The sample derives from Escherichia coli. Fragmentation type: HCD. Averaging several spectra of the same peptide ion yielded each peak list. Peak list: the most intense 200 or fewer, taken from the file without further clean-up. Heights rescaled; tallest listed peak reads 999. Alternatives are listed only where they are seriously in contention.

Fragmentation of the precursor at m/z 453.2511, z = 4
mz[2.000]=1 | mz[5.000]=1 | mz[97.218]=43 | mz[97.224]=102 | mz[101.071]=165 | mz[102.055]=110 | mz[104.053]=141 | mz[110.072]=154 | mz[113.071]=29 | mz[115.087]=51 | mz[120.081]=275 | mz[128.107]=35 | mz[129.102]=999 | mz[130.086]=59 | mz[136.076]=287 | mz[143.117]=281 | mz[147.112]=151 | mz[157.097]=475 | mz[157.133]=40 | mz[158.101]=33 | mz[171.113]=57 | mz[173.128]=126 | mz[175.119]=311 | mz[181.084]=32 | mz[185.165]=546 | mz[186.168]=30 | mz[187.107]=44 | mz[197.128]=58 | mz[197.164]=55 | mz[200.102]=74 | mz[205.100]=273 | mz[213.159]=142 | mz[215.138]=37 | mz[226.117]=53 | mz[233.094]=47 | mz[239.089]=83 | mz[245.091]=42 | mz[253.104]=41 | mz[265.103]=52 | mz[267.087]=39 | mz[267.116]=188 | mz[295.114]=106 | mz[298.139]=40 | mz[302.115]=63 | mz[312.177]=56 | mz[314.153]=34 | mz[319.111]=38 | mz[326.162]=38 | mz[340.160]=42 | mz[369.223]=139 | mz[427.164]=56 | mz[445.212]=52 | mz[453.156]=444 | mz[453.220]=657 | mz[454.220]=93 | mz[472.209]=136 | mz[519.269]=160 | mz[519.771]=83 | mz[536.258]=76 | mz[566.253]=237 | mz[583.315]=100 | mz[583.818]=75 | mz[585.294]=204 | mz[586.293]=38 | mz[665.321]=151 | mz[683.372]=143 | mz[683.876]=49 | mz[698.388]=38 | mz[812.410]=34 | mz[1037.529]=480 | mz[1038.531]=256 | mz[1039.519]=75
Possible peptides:
- IVTMSLKPQNILC[+57.0215]HR - secure, 99%
PTMs: carbamidomethylation on C13 | Chemical formula: C78H136N24O21S2 | Explained intensity: 34% | Bond coverage: 9 of 14 | Protein's organism: Escherichia coli
Matched peaks: a2 185.165, y8 1037.529, y1 175.119, y8 13C 1038.531, y4 585.294, imm(Q) 101.071, y8^2 519.269, imm(H) 110.072, y11^2 683.372, b2 213.159, imm(M) 104.053, y3 472.209, y9^2 583.315, y8^2 13C 519.771, y8 13C2 1039.519, y9^2 13C 583.818, y2 312.177, y11^2 13C 683.876, internal PQN 340.160, y4 13C 586.293, y6 812.410, a2 13C 186.168